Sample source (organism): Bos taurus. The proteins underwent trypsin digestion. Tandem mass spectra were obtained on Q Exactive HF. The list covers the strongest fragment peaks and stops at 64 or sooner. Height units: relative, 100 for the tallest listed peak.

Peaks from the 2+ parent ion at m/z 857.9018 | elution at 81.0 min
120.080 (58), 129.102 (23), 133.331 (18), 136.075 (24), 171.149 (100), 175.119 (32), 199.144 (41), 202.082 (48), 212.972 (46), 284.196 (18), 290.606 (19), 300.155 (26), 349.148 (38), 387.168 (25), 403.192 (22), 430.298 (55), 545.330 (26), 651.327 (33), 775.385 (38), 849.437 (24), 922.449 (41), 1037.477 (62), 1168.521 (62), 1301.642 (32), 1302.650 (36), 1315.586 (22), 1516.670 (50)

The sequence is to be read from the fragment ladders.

Precursor: m/z 857.9018; charge: 2+; neutral mass: 1713.789 Da.

y series, C-terminal residue first, counted from water plus a proton (19.018):
y(n) 430.298: +411.280 = a gap, left open
y(n) 545.330: +115.032 = maybe D
y(n) 775.385: +230.055 = maybe D + D
y(n) 922.449: +147.064 = F
y(n) 1037.477: +115.028 = D
y(n) 1168.521: +131.044 = M
y(n) 1315.586: +147.065 = F
y(n) 1516.670: +201.084 = a gap (could be N + S, in either order)
MH+ minus the last y ion: 198.13 = maybe V + V

Partial sequence: [198.13][201.084]FMDF[230.055][115.032][411.280].

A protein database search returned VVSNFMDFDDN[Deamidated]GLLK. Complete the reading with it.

198.13: VV, 198.137 by calculation
201.084: SN, 201.075 by calculation
230.055: DD, 230.054 by calculation
115.032: N[Deamidated], 115.027 by calculation
411.280: GLLK, 411.285 by calculation
Calculated mass 1713.792 Da; observed 1713.789 Da.

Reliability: 0.98
Peak assignments:
| m/z | ion |
|---|---|
| 120.080 | immonium F |
| 129.102 | y1-H2O |
| 171.149 | a2 |
| 199.144 | b2 |
| 202.082 | internal-SN |
| 284.196 | internal-GLL |
| 349.148 | internal-SNF |
| 430.298 | y4 |
| 545.330 | y5 |
| 775.385 | y7 |
| 922.449 | y8 |
| 1037.477 | y9 |
| 1168.521 | y10 |
| 1315.586 | y11 |
| 1516.670 | y13 |